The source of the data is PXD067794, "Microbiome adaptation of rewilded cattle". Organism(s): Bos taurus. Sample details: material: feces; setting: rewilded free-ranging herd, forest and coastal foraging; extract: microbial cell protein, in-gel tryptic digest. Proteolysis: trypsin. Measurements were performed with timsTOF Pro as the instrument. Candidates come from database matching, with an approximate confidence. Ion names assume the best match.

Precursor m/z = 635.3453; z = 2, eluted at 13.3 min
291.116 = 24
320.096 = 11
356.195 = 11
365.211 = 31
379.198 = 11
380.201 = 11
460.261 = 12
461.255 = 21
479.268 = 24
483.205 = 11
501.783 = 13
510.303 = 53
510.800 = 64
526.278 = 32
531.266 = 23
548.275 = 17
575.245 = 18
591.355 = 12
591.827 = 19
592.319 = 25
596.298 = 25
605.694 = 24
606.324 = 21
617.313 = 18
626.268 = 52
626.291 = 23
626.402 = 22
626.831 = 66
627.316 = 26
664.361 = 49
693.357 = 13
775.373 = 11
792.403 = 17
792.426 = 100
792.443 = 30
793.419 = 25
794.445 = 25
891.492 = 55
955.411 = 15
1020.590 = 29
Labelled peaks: [(664.361, "y6"), (792.426, "y7"), (891.492, "y8"), (591.827, "y10 2+"), (379.198, "b3"), (606.324, "b5"), (693.357, "b6"), (501.783, "y9-NH3 2+"), (626.831, "precursor-NH3 2+")]
Proposed sequence: SYKVQSTITSR, almost certain, 99%
Modified residues: none
Molecular formula: C54H92N16O19
Cleavages seen: 5 of 10
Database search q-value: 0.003
Source protein: Inter-alpha-trypsin inhibitor heavy chain 2 (ITIH2, A0AAA9RW75)
Protein's organism: Bos taurus
Order not shown by the fragments: Y2-K3, T7-R11